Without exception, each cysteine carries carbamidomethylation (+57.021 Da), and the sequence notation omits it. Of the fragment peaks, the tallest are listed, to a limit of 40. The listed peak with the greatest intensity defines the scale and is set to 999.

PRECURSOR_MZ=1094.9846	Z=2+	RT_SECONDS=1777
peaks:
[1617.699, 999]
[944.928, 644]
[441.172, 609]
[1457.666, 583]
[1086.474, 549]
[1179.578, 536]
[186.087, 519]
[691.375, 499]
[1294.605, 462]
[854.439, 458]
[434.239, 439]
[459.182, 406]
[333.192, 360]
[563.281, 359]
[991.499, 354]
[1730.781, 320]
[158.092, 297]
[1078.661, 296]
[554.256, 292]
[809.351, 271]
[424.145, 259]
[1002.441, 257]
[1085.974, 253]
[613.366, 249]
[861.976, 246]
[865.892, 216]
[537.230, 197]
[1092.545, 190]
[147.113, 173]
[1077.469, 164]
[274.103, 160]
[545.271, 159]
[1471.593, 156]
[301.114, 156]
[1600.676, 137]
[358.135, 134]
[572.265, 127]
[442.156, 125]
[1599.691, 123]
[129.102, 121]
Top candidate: NADGTICYDSTHYKETWK - high
Modified residues: only the fixed ones
Molecular formula: C95H137N25O33S
Error: +0.7 ppm
Source protein: Aldo-keto reductase family 1 member A1 (AKR1A1, P14550)
Protein positions: 128-145
Organism: Homo sapiens
Measured neutral mass: 2187.955 Da
Peaks accounted for:
y1-H2O+	129.102
y1+	147.113
a2+	158.092
b2+	186.087
int. DGT	274.103
b3+	301.114
y2+	333.192
b4+	358.135
y3+	434.239
b5-H2O+	441.172
b5-NH3+	442.156
b5+	459.182
y4-H2O+	545.271
b6-H2O+	554.256
y4+	563.281
b6+	572.265
y5+	691.375
y12++	809.351
y6+	854.439
y13++	865.892
y15++	944.928
y7+	991.499
y16++	1002.441
precursor-H2O++	1085.974
precursor-NH3++	1086.474
y8+	1092.545
y9+	1179.578
y10+	1294.605
y11+	1457.666
y12-H2O+	1599.691
y12-NH3+	1600.676
y12+	1617.699
y13+	1730.781

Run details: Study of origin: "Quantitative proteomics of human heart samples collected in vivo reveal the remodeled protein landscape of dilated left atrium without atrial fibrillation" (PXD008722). The material is from Homo sapiens. Experimental condition: material: right atrium biopsy; clinical group: mitral valve regurgitation; fraction: 4. The peptides result from digestion with trypsin. Tandem mass spectra were obtained on Q Exactive by means of HCD fragmentation.